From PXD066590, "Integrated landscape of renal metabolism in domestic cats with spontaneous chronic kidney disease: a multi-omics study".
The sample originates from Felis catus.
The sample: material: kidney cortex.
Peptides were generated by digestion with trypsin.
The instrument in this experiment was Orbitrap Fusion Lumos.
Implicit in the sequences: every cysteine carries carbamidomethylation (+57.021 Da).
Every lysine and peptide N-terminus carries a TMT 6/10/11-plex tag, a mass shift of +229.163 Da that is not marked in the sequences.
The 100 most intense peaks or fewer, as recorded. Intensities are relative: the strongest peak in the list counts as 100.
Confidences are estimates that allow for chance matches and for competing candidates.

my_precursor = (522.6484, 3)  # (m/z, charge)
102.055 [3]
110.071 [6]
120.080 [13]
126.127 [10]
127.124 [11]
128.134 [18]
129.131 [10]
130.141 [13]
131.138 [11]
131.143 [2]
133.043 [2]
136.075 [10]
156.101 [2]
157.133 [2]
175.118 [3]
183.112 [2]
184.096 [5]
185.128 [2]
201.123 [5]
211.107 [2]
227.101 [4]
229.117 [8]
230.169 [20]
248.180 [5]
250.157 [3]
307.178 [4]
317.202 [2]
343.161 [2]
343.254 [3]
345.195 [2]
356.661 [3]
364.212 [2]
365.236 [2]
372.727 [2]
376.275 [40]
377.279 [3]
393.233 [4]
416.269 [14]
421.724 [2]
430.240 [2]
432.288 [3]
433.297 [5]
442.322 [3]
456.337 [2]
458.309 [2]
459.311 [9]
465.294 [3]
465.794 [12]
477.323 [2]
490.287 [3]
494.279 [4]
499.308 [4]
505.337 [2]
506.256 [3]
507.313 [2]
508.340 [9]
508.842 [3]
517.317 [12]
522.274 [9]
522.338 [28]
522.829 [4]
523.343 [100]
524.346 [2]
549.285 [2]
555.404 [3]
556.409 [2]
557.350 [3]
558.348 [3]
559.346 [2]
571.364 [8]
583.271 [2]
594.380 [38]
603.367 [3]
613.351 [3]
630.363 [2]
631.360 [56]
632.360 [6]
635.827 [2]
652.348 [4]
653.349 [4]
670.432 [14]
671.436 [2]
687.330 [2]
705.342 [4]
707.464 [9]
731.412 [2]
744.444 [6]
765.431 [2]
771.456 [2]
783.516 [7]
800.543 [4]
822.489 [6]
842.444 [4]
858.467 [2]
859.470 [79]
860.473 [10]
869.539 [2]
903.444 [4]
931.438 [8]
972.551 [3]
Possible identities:
- SVTNLDLAFK (high, 99%)
Modifications: only the fixed ones; Theoretical neutral mass: 1564.9230 Da; Share of listed intensity explained: 53%; Species: Felis catus
Ions assigned: b6 859.470; b4 631.360; y1 376.275; y3 594.380; tag ion 230.169; reporter 128.134; b2 416.269; F immonium 120.080; reporter 130.141; b3 517.317; reporter 127.124; reporter 131.138; reporter 126.127; reporter 129.131; b6 isotope 860.473; y4 707.464; LD internal 229.117; b5 744.444; b4 isotope 632.360; y5 822.489; VT internal 201.123; b6-NH3 842.444; b3-H2O 499.308; a4 603.367; b4-H2O 613.351; b7 972.551; y1 isotope 377.279; b1 317.202; LA-CO internal 157.133; reporter 131.143; VT-H2O internal 183.112; LA internal 185.128; NLD internal 343.161